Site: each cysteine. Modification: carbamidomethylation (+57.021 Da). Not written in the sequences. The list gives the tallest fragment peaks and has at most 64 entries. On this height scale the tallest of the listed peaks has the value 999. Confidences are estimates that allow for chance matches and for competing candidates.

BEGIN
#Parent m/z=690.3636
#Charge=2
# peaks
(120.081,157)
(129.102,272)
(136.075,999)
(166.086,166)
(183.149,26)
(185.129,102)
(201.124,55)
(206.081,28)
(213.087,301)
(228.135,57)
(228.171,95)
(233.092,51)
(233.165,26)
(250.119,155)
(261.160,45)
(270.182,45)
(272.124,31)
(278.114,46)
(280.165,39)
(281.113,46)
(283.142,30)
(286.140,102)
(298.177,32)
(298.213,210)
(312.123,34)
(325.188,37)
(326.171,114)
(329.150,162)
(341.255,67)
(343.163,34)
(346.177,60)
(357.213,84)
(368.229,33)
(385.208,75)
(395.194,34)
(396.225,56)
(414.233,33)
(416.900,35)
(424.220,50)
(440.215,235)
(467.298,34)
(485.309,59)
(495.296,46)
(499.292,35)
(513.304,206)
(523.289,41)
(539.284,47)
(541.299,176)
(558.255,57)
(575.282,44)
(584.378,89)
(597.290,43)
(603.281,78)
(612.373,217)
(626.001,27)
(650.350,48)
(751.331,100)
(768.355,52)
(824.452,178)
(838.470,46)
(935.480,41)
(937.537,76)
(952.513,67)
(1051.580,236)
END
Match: VKLGDVPDLNYF 99%
Modifications: none
Formula: C65H98N14O19
Share of listed intensity explained: 67%
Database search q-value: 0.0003
Organism: Caenorhabditis elegans
Observed mass: 1378.713 Da
Order not fixed by the main ion series: V1-K2, G4-D5, P7-D8
Peak labels:
ion	m/z
imm(F)	120.08
imm(Y)	136.08
y(1)	166.09
int(PD)	213.09
int(LN)	228.14
b(2)	228.17
int(NY-CO)	250.12
int(GDV)	272.12
int(NY)	278.11
int(LGD)	286.14
b(6)-NH3^2	298.18
int(PDL)	326.17
y(2)	329.15
b(3)	341.26
int(DLN)	343.16
int(LGDV)	385.21
int(KLGD)	414.23
int(PDLN)	440.22
a(5)	485.31
b(5)-H2O	495.30
b(5)	513.30
a(6)	584.38
int(PDLNY)	603.28
b(6)	612.37
y(6)-NH3	751.33
y(6)	768.36
b(8)	824.45
b(9)	937.54
b(10)	1051.58

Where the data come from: In terms of species, the sample is from Caenorhabditis elegans. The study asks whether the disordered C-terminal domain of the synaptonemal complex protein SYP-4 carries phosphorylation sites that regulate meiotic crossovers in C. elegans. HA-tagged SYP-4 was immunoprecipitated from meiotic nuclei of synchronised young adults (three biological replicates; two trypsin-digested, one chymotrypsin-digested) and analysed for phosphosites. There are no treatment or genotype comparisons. Recorded for this sample: strain: syp-4::ha(ie29); gfp::cosa-1(meIs8); genotype: HA-tagged SYP-4, GFP-tagged COSA-1; material: meiotic nuclei from germline; time: young adult (48 hours after L1); medium: peptone-enriched nematode growth medium with E. coli OP50; treatment: bait: anti-HA antibody (SYP-4::HA); extract: anti-HA immunoprecipitation, in-gel digestion. Digestion was done with chymotrypsin.